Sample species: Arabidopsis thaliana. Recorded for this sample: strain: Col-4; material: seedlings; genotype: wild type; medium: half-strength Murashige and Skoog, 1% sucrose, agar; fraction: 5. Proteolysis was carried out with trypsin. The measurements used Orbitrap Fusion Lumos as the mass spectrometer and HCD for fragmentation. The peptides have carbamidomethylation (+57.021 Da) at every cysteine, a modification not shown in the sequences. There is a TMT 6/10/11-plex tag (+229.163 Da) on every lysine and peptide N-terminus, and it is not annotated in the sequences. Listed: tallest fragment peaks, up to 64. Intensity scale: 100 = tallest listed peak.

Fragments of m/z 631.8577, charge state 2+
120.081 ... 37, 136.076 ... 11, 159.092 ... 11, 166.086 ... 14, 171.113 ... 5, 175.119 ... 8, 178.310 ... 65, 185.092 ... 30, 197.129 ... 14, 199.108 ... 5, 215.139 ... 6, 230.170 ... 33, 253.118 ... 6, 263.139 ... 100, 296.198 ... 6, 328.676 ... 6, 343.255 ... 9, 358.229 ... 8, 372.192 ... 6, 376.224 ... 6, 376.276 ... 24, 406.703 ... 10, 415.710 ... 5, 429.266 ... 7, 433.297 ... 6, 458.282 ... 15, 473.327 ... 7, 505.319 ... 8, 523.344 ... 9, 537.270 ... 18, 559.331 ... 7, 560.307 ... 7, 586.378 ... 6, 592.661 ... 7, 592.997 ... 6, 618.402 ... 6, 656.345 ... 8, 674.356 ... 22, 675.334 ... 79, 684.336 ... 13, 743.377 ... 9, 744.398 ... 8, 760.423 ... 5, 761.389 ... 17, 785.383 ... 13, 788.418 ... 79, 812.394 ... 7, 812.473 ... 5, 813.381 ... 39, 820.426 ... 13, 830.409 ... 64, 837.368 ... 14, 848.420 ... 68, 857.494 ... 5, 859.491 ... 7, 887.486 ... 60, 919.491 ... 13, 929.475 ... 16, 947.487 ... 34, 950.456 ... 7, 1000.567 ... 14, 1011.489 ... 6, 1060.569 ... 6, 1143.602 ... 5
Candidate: QAMDIVLPF (very strong, 99%)
Formula: C56[13C]4H96N11[15N]O15S
Precursor mass error: +5.2 ppm
Explained intensity: 39%
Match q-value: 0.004
Order taken from the database: none
Ion assignments:
120.081 ... 37 immonium F, 136.076 ... 11 ?, 159.092 ... 11 ?, 166.086 ... 14 y1, 171.113 ... 5 ?, 175.119 ... 8 ?, 178.310 ... 65 ?, 185.092 ... 30 ?, 197.129 ... 14 ?, 199.108 ... 5 ?, 215.139 ... 6 ?, 230.170 ... 33 intact tag, 253.118 ... 6 ?, 263.139 ... 100 y2, 296.198 ... 6 ?, 328.676 ... 6 ?, 343.255 ... 9 ?, 358.229 ... 8 b1, 372.192 ... 6 ?, 376.224 ... 6 y3, 376.276 ... 24 ?, 406.703 ... 10 ?, 415.710 ... 5 ?, 429.266 ... 7 b2, 433.297 ... 6 ?, 458.282 ... 15 ?, 473.327 ... 7 ?, 505.319 ... 8 ?, 523.344 ... 9 ?, 537.270 ... 18 ?, 559.331 ... 7 ?, 560.307 ... 7 b3, 586.378 ... 6 ?, 592.661 ... 7 ?, 592.997 ... 6 ?, 618.402 ... 6 ?, 656.345 ... 8 ?, 674.356 ... 22 ?, 675.334 ... 79 b4, 684.336 ... 13 ?, 743.377 ... 9 ?, 744.398 ... 8 ?, 760.423 ... 5 a5, 761.389 ... 17 ?, 785.383 ... 13 ?, 788.418 ... 79 b5, 812.394 ... 7 ?, 812.473 ... 5 ?, 813.381 ... 39 ?, 820.426 ... 13 ?, 830.409 ... 64 ?, 837.368 ... 14 ?, 848.420 ... 68 ?, 857.494 ... 5 ?, 859.491 ... 7 a6, 887.486 ... 60 b6, 919.491 ... 13 ?, 929.475 ... 16 ?, 947.487 ... 34 ?, 950.456 ... 7 ?, 1000.567 ... 14 b7, 1011.489 ... 6 ?, 1060.569 ... 6 ?, 1143.602 ... 5 ?